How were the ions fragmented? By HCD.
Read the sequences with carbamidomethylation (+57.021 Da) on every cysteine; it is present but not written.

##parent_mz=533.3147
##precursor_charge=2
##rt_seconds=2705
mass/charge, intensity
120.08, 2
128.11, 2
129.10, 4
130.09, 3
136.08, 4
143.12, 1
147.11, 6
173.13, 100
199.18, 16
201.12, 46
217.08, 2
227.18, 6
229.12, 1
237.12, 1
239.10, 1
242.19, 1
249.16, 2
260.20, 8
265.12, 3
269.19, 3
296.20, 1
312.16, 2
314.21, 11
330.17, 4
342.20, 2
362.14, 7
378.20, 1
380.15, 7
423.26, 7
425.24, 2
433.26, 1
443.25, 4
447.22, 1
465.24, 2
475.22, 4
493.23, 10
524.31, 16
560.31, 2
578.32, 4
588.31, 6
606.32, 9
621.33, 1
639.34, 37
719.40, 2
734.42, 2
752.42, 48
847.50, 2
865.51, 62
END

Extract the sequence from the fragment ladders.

The precursor's neutral mass is 1064.615 Da, given m/z 533.3147 and charge 2+.

y ladder (C-terminus first), start = water + proton (19.018):
y1 147.11: +128.09 = K
y2 260.20: +113.09 = L/I
y3 423.26: +163.06 = Y
y4 524.31: +101.05 = T
y5 639.34: +115.03 = D
y6 752.42: +113.08 = L/I
y7 865.51: +113.09 = L/I
Taking the last y ion from MH+ leaves 200.11 = maybe L/I + S, or T + V; order not shown

With a proton (1.007) as the starting point, the b ladder from the N-terminus reads:
b2 201.12: +200.11 = maybe L/I + S, or T + V; order not shown
b3 314.21: +113.09 = L/I

From these steps alone: (200.11 Da)LLDTYLK. Leu and Ile weigh the same, so both are written L.

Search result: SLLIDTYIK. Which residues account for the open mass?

Gap 200.11 -> SL (200.116)
Calculated mass 1064.612 Da; observed 1064.615 Da.

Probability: 99%
Assigned peaks:
173.13  a2
865.51  y7
752.42  y6
201.12  b2
639.34  y5
524.31  y4
199.18  int LL-28
314.21  b3
493.23  int IDTY
260.20  y2
380.15  int DTY
423.26  y3
362.14  int DTY-18
227.18  int LL
147.11  y1
136.08  imm. Y
129.10  y1-18
330.17  int IDT
443.25  int LIDT
130.09  y1-17
265.12  int TY
312.16  int IDT-18
342.20  int LID
734.42  y6-18
847.50  y7-18
217.08  int DT
242.19  y2-18
229.12  int ID
237.12  int TY-28
433.26  y7^2
621.33  y5-18
378.20  int TYI
296.20  b3-18